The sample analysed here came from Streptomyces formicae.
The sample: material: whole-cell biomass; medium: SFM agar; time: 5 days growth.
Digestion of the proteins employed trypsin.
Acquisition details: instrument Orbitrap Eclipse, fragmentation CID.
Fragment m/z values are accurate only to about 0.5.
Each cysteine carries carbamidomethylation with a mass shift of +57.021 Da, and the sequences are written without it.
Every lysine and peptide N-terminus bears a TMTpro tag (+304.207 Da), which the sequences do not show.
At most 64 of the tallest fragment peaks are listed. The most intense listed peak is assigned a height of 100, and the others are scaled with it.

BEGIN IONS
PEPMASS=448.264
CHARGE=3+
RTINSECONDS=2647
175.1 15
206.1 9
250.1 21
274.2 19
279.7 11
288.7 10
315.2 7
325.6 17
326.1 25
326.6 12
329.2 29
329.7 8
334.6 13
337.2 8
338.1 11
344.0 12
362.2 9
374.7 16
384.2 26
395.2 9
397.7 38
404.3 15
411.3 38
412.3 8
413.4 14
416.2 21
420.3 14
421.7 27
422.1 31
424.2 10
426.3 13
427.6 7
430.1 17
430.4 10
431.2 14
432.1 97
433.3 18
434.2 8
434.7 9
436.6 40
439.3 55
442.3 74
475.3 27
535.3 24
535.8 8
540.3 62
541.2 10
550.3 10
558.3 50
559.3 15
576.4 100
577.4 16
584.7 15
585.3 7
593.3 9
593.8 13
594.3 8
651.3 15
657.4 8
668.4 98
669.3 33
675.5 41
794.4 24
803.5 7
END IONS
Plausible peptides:
  VATVQEHVR (confidence 99%)
PTMs: only the fixed ones; Elemental formula: C52[13C]7H100N16[15N]2O17; Monoisotopic mass: 1341.7689 Da; Share of listed intensity explained: 50%; Bonds covered: 8 of 8; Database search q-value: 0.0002; Organism: Streptomyces formicae
Peak annotations: 576.4 is b3, 668.4 is y5, 442.3 is precursor-H2O³⁺, 540.3 is y4, 558.3 is b3-H2O, 675.5 is b4, 411.3 is y3, 669.3 is y5 isotope, 475.3 is b2, 384.2 is y6²⁺, 535.3 is b7²⁺, 274.2 is y2, 577.4 is b3 isotope, 404.3 is b1, 175.1 is y1, 559.3 is b3-H2O isotope, 584.7 is b8²⁺, 334.6 is y5²⁺, 541.2 is y4 isotope, 206.1 is y3²⁺, 434.7 is y7²⁺, 412.3 is y3 isotope, 657.4 is b4-H2O, 803.5 is b5